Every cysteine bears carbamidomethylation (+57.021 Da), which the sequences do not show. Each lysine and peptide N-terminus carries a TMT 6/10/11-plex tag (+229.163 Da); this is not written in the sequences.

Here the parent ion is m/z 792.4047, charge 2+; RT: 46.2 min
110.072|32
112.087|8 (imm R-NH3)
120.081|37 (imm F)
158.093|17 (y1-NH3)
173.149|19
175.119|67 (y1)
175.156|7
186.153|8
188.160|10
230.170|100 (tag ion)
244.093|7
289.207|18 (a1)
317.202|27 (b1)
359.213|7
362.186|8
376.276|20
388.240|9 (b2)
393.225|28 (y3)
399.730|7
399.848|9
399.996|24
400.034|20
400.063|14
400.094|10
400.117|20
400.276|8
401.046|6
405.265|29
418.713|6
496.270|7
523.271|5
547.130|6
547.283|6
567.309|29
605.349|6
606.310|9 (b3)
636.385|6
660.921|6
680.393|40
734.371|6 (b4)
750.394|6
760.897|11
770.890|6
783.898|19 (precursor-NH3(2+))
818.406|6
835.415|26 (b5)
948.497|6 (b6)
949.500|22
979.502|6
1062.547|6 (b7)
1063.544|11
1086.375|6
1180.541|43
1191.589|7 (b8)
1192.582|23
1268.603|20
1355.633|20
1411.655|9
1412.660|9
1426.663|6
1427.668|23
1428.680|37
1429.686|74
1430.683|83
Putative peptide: SAW[Dioxidation]QTLNEFAR - 0.90
Formula: C67[13C]4H107N18[15N]O22
Monoisotopic mass: 1582.7943 Da
Error: +0.4 ppm
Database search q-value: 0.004
Taxon: Rattus norvegicus
Precursor neutral mass: 1582.795 Da

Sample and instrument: Source species: Rattus norvegicus. Thermal proteome profiling is applied to tissues from animals dosed with the histone deacetylase inhibitor panobinostat, and to whole blood, to map proteome-wide thermal stability and organ-specific target and off-target engagement. Samples heated across a temperature range are multiplexed with TMT10 labels, so each run holds several temperature points. Enzyme: trypsin. Fragment spectra were generated by HCD and measured on Q Exactive.